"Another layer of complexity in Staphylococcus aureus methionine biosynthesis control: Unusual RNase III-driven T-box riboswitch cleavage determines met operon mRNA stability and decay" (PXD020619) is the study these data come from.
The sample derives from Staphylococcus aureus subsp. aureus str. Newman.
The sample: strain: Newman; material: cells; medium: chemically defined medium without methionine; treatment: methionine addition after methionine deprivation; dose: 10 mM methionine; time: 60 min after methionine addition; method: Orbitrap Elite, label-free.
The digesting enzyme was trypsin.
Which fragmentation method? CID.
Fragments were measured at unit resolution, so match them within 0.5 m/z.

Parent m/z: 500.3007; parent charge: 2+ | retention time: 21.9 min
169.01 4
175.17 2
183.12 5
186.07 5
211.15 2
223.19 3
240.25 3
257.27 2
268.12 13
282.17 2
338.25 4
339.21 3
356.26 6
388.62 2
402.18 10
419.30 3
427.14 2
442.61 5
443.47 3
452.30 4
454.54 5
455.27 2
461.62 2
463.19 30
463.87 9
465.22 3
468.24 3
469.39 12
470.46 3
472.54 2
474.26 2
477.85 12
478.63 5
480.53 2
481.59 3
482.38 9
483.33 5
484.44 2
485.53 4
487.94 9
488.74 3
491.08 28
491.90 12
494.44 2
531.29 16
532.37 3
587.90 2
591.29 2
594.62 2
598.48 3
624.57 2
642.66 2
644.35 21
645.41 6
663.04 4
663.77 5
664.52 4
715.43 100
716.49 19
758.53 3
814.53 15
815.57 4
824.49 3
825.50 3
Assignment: (cam)-KVAIENLR, fair, 75%; or K(cam)VAIENLR, speculative, 15%
Too few site-determining ions to place the modification firmly.
Observed mass: 998.587 Da
Fragment assignments for the leading candidate:
175.17: y1
186.07: b1
268.12: b2-NH3
338.25: b3-H2O
356.26: b3
402.18: y3
452.30: b4-NH3
469.39: b4
470.46: b4 13C
491.08: prec-H2O^2
531.29: y4
532.37: y4 13C
598.48: b5
644.35: y5
645.41: y5 13C
715.43: y6
716.49: y6 13C
814.53: y7
815.57: y7 13C
825.50: b7